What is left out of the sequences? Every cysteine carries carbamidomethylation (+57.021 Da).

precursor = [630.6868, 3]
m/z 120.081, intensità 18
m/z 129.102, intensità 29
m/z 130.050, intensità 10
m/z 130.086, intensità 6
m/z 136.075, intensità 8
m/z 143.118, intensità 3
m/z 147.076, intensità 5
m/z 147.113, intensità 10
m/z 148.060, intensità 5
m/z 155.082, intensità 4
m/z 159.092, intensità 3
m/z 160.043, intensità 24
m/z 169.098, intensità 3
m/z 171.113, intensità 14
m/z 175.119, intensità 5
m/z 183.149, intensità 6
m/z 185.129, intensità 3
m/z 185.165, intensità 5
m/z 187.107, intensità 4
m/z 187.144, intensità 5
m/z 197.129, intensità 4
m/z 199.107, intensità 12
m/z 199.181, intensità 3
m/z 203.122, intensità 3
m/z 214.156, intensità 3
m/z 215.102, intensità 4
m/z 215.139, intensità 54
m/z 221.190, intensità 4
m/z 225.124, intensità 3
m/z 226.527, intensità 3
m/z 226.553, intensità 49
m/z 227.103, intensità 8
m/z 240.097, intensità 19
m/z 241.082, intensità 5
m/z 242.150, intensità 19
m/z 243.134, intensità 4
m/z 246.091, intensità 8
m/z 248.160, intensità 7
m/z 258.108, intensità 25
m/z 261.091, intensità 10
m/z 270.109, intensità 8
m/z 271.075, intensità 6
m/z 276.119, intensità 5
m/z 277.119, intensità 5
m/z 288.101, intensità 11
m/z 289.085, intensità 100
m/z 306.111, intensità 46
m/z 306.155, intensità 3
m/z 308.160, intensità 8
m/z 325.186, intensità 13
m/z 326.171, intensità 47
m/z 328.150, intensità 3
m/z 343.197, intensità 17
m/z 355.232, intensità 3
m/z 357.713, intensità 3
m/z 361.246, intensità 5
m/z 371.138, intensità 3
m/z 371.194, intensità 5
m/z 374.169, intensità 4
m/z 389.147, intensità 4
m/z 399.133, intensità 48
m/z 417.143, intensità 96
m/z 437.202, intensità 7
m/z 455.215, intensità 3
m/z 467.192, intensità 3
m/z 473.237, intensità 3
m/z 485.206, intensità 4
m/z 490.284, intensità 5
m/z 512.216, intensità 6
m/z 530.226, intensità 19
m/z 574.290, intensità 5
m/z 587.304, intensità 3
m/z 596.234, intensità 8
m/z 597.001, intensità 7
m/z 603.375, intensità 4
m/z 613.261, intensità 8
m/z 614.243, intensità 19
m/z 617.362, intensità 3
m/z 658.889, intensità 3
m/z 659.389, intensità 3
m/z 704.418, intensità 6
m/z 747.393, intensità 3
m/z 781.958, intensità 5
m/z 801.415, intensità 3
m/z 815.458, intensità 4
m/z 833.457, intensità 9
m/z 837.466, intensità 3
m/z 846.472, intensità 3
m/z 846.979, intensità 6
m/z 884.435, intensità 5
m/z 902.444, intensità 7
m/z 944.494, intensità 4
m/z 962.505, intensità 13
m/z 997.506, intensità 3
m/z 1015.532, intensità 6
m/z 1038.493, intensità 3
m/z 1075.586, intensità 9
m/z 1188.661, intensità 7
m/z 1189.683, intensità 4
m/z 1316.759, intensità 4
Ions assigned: 147.113 y1 +K | 248.160 y2 +T | 361.246 y3 +L | 490.284 y4 +E | 603.375 y5 +L | 704.418 y6 +T | 833.457 y7 +E | 962.505 y8 +E | 1075.586 y9 +L | 1188.661 y10 +L | 1316.759 y11 +K | 658.889 y11 2+ | 781.958 y13 2+ +FV | 846.472 y14 2+ +E | 597.001 y15 3+ +P | 199.107 b2 +TP | 328.150 b3 +E | 574.290 b5 +FV | 815.458 b7 +KL | 129.102 y1-H2O | 130.086 y1-NH3 | 944.494 y8-H2O | 473.237 y8-NH3 2+ | 837.466 y14-H2O 2+ | 171.113 a2 | 120.081 immonium F | 659.389 y11 2+ isotope
Interpretation: TPEFVKLLEETLELTK - 90%
Molecular formula: C87H144N18O28 | Mass error: -0.6 ppm | Backbone bonds with an ion: 14 of 15 | Observed mass: 1889.039 Da

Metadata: Species sampled: Fervidobacterium pennivorans DSM 9078. Sample conditions: strain: DSM 9078; genome: CP003260. Enzyme: trypsin. Acquisition was done on Orbitrap Exploris 480.